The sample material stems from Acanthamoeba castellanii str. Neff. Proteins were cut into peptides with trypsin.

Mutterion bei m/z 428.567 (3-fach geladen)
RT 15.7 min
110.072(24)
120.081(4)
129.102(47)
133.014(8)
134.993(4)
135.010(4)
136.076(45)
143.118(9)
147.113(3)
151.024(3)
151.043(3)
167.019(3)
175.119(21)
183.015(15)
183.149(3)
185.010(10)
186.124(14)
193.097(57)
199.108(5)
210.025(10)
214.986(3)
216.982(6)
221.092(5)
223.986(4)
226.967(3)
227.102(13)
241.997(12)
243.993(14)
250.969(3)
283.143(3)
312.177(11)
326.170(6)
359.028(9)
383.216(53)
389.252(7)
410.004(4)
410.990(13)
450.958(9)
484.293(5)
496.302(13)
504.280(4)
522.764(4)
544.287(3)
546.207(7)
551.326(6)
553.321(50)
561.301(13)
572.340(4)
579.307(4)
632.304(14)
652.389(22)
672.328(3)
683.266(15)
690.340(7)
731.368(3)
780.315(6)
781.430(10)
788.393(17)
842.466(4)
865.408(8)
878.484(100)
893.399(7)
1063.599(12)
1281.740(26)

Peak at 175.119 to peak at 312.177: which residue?
The gap comes to 137.058. The residue that fits is histidine (H), residue mass 137.059.

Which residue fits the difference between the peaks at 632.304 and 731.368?
Gap: 99.064 | Match: valine (V) | Residue mass: 99.068

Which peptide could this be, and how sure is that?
{"GYGKPEVGIAHR": "firm"}

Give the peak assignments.
175.12 -> y1 | 312.18 -> y2 | 383.22 -> y3 | 496.30 -> y4 | 553.32 -> y5 | 652.39 -> y6 | 781.43 -> y7 | 878.48 -> y8 | 1063.60 -> y10 | 221.09 -> b2 | 632.30 -> b6 | 731.37 -> b7 | 788.39 -> b8 | 193.10 -> a2 | 186.12 -> internal GK | 199.11 -> internal PE-CO | 227.10 -> internal PE | 326.17 -> internal PEV | 110.07 -> imm H | 136.08 -> imm Y

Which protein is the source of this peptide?
Hsp20/alpha crystallin superfamily protein (ACA1_323370, L8H320), residues 24 to 35.

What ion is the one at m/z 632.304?
The ion at m/z 632.304 is b6, corresponding to the first 6 residues (GYGKPE), charge 1+.

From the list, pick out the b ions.
b2, b6, b7 and b8.